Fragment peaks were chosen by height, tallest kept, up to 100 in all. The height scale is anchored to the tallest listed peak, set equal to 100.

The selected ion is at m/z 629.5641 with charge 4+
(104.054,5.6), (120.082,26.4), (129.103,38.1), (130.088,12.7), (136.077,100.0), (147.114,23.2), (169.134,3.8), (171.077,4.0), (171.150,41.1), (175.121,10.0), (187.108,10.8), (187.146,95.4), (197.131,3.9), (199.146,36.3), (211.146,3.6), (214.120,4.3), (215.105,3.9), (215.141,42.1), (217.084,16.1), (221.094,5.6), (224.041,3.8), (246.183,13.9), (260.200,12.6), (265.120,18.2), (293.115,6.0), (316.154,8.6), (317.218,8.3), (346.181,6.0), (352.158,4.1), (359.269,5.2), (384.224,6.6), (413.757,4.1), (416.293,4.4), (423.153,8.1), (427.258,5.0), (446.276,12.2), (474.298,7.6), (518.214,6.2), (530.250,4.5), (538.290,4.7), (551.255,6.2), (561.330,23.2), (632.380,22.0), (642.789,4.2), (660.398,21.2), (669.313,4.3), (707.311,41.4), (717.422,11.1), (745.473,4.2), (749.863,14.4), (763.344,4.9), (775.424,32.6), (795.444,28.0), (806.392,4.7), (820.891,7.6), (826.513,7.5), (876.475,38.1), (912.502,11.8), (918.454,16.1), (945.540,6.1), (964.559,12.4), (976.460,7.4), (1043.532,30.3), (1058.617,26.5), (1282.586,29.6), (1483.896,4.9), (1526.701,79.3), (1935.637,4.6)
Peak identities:
104.054	M immonium
120.082	F immonium
129.103	y1-18
130.088	y1-17
136.077	Y immonium
147.114	y1
187.108	internal-VS
187.146	internal-LT-28
197.131	internal-LT-18
215.105	internal-DV
215.141	internal-LT
217.084	internal-DT
221.094	b2
246.183	y2
316.154	internal-TDV
359.269	y3
423.153	b4
474.298	y4
551.255	b5
561.330	y5
660.398	y6
707.311	b12^2+
763.344	b7
775.424	y7
876.475	y8
1282.586	b11
1526.701	b13
Putative peptide: YGSDKPDTRFDMLLTDVSDIVK
Probability: 99%
Modified residues: none
Formula: C110H175N27O38S
Precursor mass error: -1.6 ppm
Intensity explained: 62%
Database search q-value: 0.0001
Protein match: Aspartate--tRNA(Asp/Asn) ligase (aspS, O32038)
Organism: Bacillus subtilis
Order not shown by the fragments: Y1-G2, S3-D4, P6-D7, T8-D11

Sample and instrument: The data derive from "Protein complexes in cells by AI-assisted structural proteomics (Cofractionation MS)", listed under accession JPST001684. Sampled organism(s): Bacillus subtilis subsp. subtilis str. 168. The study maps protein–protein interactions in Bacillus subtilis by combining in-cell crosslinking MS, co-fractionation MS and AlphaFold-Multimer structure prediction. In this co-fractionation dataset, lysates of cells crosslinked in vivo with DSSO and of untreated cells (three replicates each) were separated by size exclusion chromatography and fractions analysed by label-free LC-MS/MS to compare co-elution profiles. Conditions of this sample: strain: 168. The digest was prepared with trypsin. Recorded on Q Exactive.